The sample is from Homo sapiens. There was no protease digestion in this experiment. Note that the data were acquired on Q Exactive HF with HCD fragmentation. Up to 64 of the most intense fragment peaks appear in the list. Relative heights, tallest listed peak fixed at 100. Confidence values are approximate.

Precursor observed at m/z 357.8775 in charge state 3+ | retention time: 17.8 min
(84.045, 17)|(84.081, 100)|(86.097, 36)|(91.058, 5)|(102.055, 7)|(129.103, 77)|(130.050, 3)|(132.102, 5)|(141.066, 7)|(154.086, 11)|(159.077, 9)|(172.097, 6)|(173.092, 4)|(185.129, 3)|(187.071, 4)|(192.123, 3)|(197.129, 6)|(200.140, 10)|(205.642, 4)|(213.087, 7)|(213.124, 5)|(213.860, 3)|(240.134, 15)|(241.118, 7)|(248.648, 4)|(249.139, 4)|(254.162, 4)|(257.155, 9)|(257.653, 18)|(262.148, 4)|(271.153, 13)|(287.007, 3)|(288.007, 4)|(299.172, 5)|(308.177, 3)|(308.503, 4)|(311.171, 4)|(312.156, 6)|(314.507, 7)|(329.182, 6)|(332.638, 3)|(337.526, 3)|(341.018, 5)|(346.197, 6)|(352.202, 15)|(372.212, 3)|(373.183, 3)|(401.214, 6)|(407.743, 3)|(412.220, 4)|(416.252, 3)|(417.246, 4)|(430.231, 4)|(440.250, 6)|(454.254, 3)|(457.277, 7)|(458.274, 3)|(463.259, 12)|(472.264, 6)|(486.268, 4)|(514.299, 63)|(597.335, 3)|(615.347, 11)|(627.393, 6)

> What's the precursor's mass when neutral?
M = (m/z − 1.00728) × 3 = 1070.611 Da.

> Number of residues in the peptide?
9 residues long.

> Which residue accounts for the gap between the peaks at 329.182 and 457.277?
The spacing of 128.095 matches lysine (K), whose residue mass is 128.095.

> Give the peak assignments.
132.102 (y1 +L); 417.246 (y3 +RE); 514.299 (y4 +P); 257.653 (y4++); 615.347 (y5 +T); 308.177 (y5++); 407.743 (y7++ +AK); 472.264 (y8++ +E); 329.182 (b3 +KEA); 457.277 (b4 +K); 248.648 (y4-H2O++); 249.139 (y4-NH3++); 597.335 (y5-H2O); 299.172 (y5-H2O++); 463.259 (y8-H2O++); 240.134 (b2-H2O); 241.118 (b2-NH3); 311.171 (b3-H2O); 312.156 (b3-NH3); 440.250 (b4-NH3); 271.153 (b5-NH3++); 352.202 (parent-NH3+++); 430.231 (int EAKT); 84.045 (imm. E-H2O); 84.081 (imm. K-NH3); 86.097 (imm. L/I); 102.055 (imm. E)

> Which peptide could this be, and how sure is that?
KEAKTPREL (0.99)

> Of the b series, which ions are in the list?
b3 and b4.

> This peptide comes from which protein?
Microtubule-associated protein 1S (MAP1S, Q66K74), residues 517 to 525.